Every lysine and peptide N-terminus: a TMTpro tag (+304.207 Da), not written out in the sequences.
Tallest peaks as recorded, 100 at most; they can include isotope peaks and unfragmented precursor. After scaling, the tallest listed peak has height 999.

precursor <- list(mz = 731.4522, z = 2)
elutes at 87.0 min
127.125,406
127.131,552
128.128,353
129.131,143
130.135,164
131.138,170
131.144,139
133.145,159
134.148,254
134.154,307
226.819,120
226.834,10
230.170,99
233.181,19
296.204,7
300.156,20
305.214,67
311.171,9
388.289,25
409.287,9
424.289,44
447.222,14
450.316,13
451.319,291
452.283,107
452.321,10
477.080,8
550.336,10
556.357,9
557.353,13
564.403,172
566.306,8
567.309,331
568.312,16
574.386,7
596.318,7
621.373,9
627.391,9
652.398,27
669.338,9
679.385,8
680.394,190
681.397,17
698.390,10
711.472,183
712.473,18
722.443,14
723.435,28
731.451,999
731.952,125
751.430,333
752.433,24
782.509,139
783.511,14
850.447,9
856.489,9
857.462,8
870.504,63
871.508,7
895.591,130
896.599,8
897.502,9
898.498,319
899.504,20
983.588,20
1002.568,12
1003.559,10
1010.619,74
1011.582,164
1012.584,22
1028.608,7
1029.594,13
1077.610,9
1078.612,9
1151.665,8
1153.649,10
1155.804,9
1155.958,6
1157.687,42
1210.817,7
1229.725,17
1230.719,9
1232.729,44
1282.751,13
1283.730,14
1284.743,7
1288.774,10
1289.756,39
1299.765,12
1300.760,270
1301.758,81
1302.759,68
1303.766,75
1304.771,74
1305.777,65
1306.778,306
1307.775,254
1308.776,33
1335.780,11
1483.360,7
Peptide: FDLAFIK
Certainty: high
Theoretical neutral mass: 1460.8888 Da; Matched intensity: 77%; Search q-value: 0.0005; Species: Bdellovibrio bacteriovorus; Precursor neutral mass: 1460.890 Da
Annotated peaks:
| m/z | ion |
|---|---|
| 451.319 | y_1 +K |
| 564.403 | y_2 +I |
| 711.472 | y_3 +F |
| 782.509 | y_4 +A |
| 895.591 | y_5 +L |
| 1010.619 | y_6 +D |
| 452.283 | b_1 +F |
| 567.309 | b_2 +D |
| 680.394 | b_3 +L |
| 751.430 | b_4 +A |
| 898.498 | b_5 +F |
| 1011.582 | b_6 +I |
| 424.289 | a_1 |
| 652.398 | a_3 |
| 723.435 | a_4 |
| 870.504 | a_5 |
| 983.588 | a_6 |
| 722.443 | prec-H2O++ |
| 731.451 | prec++ |
| 300.156 | int. DLA |
| 447.222 | int. DLAF |
| 305.214 | intact tag |
| 127.125 | reporter ion |
| 127.131 | reporter ion |
| 128.128 | reporter ion |
| 129.131 | reporter ion |
| 130.135 | reporter ion |
| 131.138 | reporter ion |
| 131.144 | reporter ion |
| 133.145 | reporter ion |
| 134.148 | reporter ion |
| 134.154 | reporter ion |
| 452.321 | y_1 iso1 |
| 568.312 | b_2 iso1 |
| 681.397 | b_3 iso1 |
| 712.473 | y_3 iso1 |
| 731.952 | prec++ iso1 |
| 752.433 | b_4 iso1 |
| 783.511 | y_4 iso1 |
| 871.508 | a_5 iso1 |
| 896.599 | y_5 iso1 |
| 899.504 | b_5 iso1 |
| 1012.584 | b_6 iso1 |

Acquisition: The sample was taken from Bdellovibrio bacteriovorus HD100. Sample details: strain: HD100 and K-12 MG1655; material: cell pellet; genotype: wild type; medium: Ca/HEPES buffer. Protease for the digest: trypsin. The measurements were made on Orbitrap Fusion Lumos.